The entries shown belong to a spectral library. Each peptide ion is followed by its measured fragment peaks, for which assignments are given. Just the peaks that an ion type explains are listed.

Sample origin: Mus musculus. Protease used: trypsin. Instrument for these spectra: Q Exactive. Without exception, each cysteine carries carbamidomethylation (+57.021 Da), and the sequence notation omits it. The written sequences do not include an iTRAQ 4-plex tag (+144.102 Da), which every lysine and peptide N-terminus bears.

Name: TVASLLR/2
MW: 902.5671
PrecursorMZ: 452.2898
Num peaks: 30
112.087 4 imm. R-NH3
145.108 36 tag ion
158.092 20 y1-NH3
173.129 7 internal SL-CO
175.119 100 y1
199.181 5 internal LL-CO
201.123 12 internal SL
218.162 29 a1
227.175 5 internal LL
246.157 27 b1
254.150 12 internal ASL-H2O
258.145 5 internal VAS
271.176 28 y2-NH3
272.161 9 internal ASL
288.203 9 y2
345.225 14 b2
384.260 10 y3-NH3
388.268 4 a3
401.287 8 y3
416.262 24 b3
443.285 4 parent-H2O++
471.293 5 y4-NH3
485.284 30 b4-H2O
488.319 15 y4
503.295 26 b4
542.330 5 y5-NH3
559.356 38 y5
598.368 17 b5-H2O
616.380 6 b5
658.425 57 y6
Match confidence: very high

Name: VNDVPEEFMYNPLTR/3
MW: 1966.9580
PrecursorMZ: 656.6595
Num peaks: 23
102.055 9 imm. E
104.053 7 imm. M
120.081 100 imm. F
136.076 45 imm. Y
145.108 12 tag ion
175.119 23 y1
197.128 9 internal VP
199.108 8 internal PE-CO
215.139 6 internal LT
227.102 12 internal PE
356.144 7 internal PEE
469.276 6 y4-NH3
473.248 68 b3
486.304 25 y4
544.322 8 a4
572.316 65 b4
600.346 21 y5
763.410 45 y6
798.413 6 b6
894.449 18 y7
927.453 17 b7
1041.520 11 y8
1170.565 6 y9
Match confidence: very high

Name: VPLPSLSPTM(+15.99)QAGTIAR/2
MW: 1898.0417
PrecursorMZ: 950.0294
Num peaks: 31
145.108 97 tag ion
158.092 7 y1-NH3
175.119 50 y1
216.182 52 a1
229.129 6 y2-NH3
244.177 75 b1
246.156 13 y2
280.165 26 internal LPS-H2O
298.176 19 internal LPS
342.213 5 y3-NH3
359.240 13 y3
385.208 24 internal PSLS
426.319 18 a3
454.315 36 b3
517.309 17 y5
588.345 16 y6
716.401 16 y7
799.438 12 y8-CH4SO
900.489 9 y9-CH4SO
997.541 80 y10-CH4SO
1061.541 20 y10
1084.574 52 y11-CH4SO
1148.567 9 y11
1197.658 13 y12-CH4SO
1284.687 17 y13-CH4SO
1364.726 11 b12-H2O
1381.742 100 y14-CH4SO
1445.735 10 y14
1494.824 5 y15-CH4SO
1495.818 5 y15-CH4SO 13C
1591.880 49 y16-CH4SO
Match confidence: very high

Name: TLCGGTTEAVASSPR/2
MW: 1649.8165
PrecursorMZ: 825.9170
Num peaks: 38
112.087 6 imm. R-NH3
145.108 51 tag ion
158.092 12 y1-NH3
175.119 30 y1
185.091 7 internal SP
218.161 95 a1
246.156 100 b1
255.145 74 y2-NH3
272.171 42 y2
275.080 6 internal CGG
302.134 9 internal TEA
331.246 10 a2
342.178 13 y3-NH3
359.205 14 y3
359.241 33 b2
400.198 10 y8-NH3++
446.236 17 y4
491.276 24 a3
517.273 28 y5
519.270 17 b3
576.293 9 b4
616.341 18 y6
633.315 20 b5
687.379 66 y7
716.351 9 b6-H2O
734.364 13 b6
816.418 21 y8
817.406 16 parent-NH3++
917.469 32 y9
964.452 22 b8
1018.513 18 y10
1035.487 22 b9
1075.537 23 y11
1132.559 74 y12
1274.581 8 y13-H2O
1275.567 9 y13-NH3
1292.588 70 y13
1405.675 46 y14
Match confidence: very high